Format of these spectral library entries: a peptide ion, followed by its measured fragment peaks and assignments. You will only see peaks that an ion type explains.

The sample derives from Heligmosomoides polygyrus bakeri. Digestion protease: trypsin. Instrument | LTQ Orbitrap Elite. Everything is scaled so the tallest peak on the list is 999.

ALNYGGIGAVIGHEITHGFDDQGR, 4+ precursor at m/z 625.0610
    110.071; 37 [imm H]
    120.080; 24 [imm F]
    136.075; 106 [imm Y]
    157.133; 624 [a2]
    177.102; 51 [int. GF-CO]
    185.128; 298 [b2]
    205.097; 85 [int. GF]
    250.118; 397 [int. NY-CO]
    271.175; 14 [a3]
    278.113; 199 [int. NY]
    285.155; 28 [int. GGIG]
    299.171; 263 [b3]
    360.199; 112 [y3]
    392.156; 79 [int. NYGG]
    475.227; 50 [y4]
    490.224; 30 [y13³⁺]
    516.728; 27 [y9²⁺]
    519.258; 22 [b5]
    527.921; 46 [y14³⁺]
    560.938; 54 [y15³⁺]
    584.615; 61 [y16³⁺]
    603.627; 380 [y17³⁺]
    637.793; 47 [y11²⁺]
    641.321; 119 [y18³⁺]
    660.328; 191 [y19³⁺]
    679.336; 637 [y20³⁺]
    706.321; 120 [y12²⁺]
    733.692; 323 [y21³⁺]
    734.829; 538 [y13²⁺]
    771.704; 118 [y22³⁺]
    791.374; 525 [y14²⁺]
    794.344; 150 [y7]
    840.908; 329 [y15²⁺]
    876.428; 191 [y16²⁺]
    895.927; 41 [y17-H2O²⁺]
    904.937; 999 [y17²⁺]
    931.400; 57 [y8]
    961.478; 90 [y18²⁺]
    989.990; 155 [y19²⁺]
    1018.501; 503 [y20²⁺]
    1032.448; 66 [y9]
    1145.526; 30 [y10]
    1274.587; 29 [y11]
Certainty: 99%

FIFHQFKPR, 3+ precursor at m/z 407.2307
    110.072; 118 [imm H]
    120.080; 999 [imm F]
    175.119; 35 [y1]
    233.165; 625 [a2]
    255.145; 17 [y2-NH3]
    257.140; 112 [int. FH-CO]
    261.160; 80 [b2]
    266.126; 65 [int. HQ]
    272.172; 156 [y2]
    285.135; 399 [int. FH]
    320.510; 30 [y7³⁺]
    338.201; 29 [y5²⁺]
    358.206; 36 [y8³⁺]
    398.220; 91 [y6-NH3²⁺]
    400.271; 79 [y3]
    413.194; 111 [int. FHQ]
    471.752; 87 [y7-NH3²⁺]
    480.265; 995 [y7²⁺]
    526.280; 16 [int. IFHQ]
    528.298; 20 [y8-NH3²⁺]
    536.807; 331 [y8²⁺]
    547.337; 242 [y4]
    658.370; 53 [y5-NH3]
    675.394; 494 [y5]
    812.454; 73 [y6]
Certainty: 99%

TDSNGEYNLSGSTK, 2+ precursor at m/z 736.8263
    102.054; 14 [imm E]
    136.075; 46 [imm Y]
    147.112; 119 [y1]
    187.071; 31 [int. GE]
    189.087; 366 [a2]
    202.081; 191 [int. SN]
    217.081; 999 [b2]
    248.160; 153 [y2]
    259.105; 71 [int. SNG]
    286.103; 113 [b3-H2O]
    301.115; 47 [int. NGE]
    304.114; 245 [b3]
    335.192; 112 [y3]
    388.147; 73 [int. SNGE]
    392.214; 361 [y4]
    400.144; 153 [b4-H2O]
    418.157; 85 [b4]
    475.178; 86 [b5]
    479.246; 690 [y5]
    587.195; 128 [b6-NH3]
    592.328; 303 [y6]
    604.220; 71 [b6]
    619.785; 128 [y12-H2O²⁺]
    628.792; 62 [y12²⁺]
    689.349; 34 [y7-NH3]
    706.374; 532 [y7]
    727.822; 320 [precursor-H2O²⁺]
    864.305; 31 [b8-NH3]
    869.436; 941 [y8]
    980.470; 31 [y9-H2O]
    998.479; 254 [y9]
    1055.500; 720 [y10]
    1152.517; 68 [y11-NH3]
    1169.542; 255 [y11]
    1239.550; 127 [y12-NH3]
    1256.575; 327 [y12]
    1371.603; 43 [y13]
Certainty: 99%

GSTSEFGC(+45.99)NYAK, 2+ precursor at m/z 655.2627
    102.054; 26 [imm E]
    117.065; 56 [a2]
    120.079; 55 [imm F]
    127.049; 22 [b2-H2O]
    136.075; 31 [imm Y]
    145.060; 99 [b2]
    147.112; 112 [y1]
    161.091; 97 [int. ST-CO]
    171.076; 172 [int. ST-H2O]
    189.087; 169 [int. ST]
    218.147; 172 [y2]
    228.097; 391 [b3-H2O]
    246.111; 40 [b3]
    300.119; 173 [int. TSE-H2O]
    315.130; 193 [b4-H2O]
    318.129; 56 [int. TSE]
    333.140; 33 [b4]
    349.150; 12 [int. NYA]
    364.152; 20 [int. SEF]
    421.172; 12 [int. SEFG]
    424.676; 39 [y7²⁺]
    444.173; 95 [b5-H2O]
    462.185; 36 [b5]
    478.231; 21 [y4-NH3]
    484.132; 34 [int. GC(+45.99)NY]
    495.257; 91 [y4]
    523.707; 37 [y9-H2O²⁺]
    532.712; 16 [y9²⁺]
    574.232; 196 [y10-H2O²⁺]
    591.240; 24 [b6-H2O]
    644.253; 107 [y5]
    701.275; 677 [y6]
    831.316; 35 [y7-NH3]
    848.343; 999 [y7]
    959.375; 83 [y8-H2O]
    977.385; 418 [y8]
    1046.401; 55 [y9-H2O]
    1064.417; 498 [y9]
    1165.463; 77 [y10]
Certainty: 99%

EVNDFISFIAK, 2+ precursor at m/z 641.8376
    102.054; 51 [a1]
    120.080; 97 [imm F]
    130.085; 33 [y1-NH3]
    147.112; 98 [y1]
    201.123; 999 [a2]
    207.112; 10 [int. SF-CO]
    211.107; 190 [b2-H2O]
    218.149; 282 [y2]
    230.076; 169 [int. ND]
    233.165; 24 [int. FI-CO]
    235.107; 54 [int. SF]
    261.158; 23 [int. FI]
    263.102; 17 [int. DF]
    325.151; 161 [b3-H2O]
    348.190; 90 [int. FIS]
    377.146; 100 [int. NDF]
    419.229; 37 [int. SFIA]
    440.177; 285 [b4-H2O]
    458.189; 34 [b4]
    478.299; 96 [y4]
    490.230; 27 [int. NDFI]
    495.261; 15 [int. FISF]
    519.272; 11 [y9-NH3²⁺]
    565.335; 411 [y5]
    577.262; 29 [a5]
    587.246; 51 [b5-H2O]
    605.256; 12 [b5]
    678.419; 298 [y6]
    700.331; 11 [b6-H2O]
    825.487; 202 [y7]
    940.514; 149 [y8]
    1037.533; 35 [y9-NH3]
    1054.557; 326 [y9]
    1065.527; 25 [b9]
Certainty: 99%